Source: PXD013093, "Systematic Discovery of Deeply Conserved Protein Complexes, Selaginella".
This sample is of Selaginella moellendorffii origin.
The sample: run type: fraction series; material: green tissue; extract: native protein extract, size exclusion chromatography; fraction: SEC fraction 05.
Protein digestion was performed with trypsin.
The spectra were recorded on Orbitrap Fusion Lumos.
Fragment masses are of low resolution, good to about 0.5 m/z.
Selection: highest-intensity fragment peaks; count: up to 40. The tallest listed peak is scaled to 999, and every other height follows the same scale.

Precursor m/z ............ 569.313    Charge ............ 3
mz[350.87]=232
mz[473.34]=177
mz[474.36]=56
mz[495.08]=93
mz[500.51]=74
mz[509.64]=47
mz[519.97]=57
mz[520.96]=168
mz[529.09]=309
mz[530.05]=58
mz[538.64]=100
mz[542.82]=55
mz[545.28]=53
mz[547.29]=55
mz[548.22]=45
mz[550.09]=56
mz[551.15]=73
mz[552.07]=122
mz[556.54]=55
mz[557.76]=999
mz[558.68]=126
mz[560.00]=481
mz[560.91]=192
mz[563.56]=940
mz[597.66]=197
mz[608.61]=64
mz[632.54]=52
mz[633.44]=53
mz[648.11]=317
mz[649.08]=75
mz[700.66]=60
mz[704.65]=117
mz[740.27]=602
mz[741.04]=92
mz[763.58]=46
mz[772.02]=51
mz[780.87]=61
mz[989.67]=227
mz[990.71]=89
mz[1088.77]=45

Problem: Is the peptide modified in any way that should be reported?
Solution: No, there is none to report.

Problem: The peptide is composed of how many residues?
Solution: The peptide is 16 residues long.

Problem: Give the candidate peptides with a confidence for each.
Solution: QVALTHGPSDVKPQTK
Assignment confidence: 99%
Other possibilities: none close

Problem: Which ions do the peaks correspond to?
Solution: 350.87 (y6^2), 473.34 (y4), 474.36 (y4+i), 500.51 (y9^2), 529.09 (y10^2), 563.56 (precursor-H2O^3), 597.66 (y11^2), 633.44 (b6-NH3), 648.11 (y12^2), 704.65 (y13^2), 740.27 (y14^2)

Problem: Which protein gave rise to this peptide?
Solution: Carbohydrate-binding-like fold protein (SELMODRAFT_173602, D8RRP8), residues 422 to 437 (other genes whose proteins hold it: 1).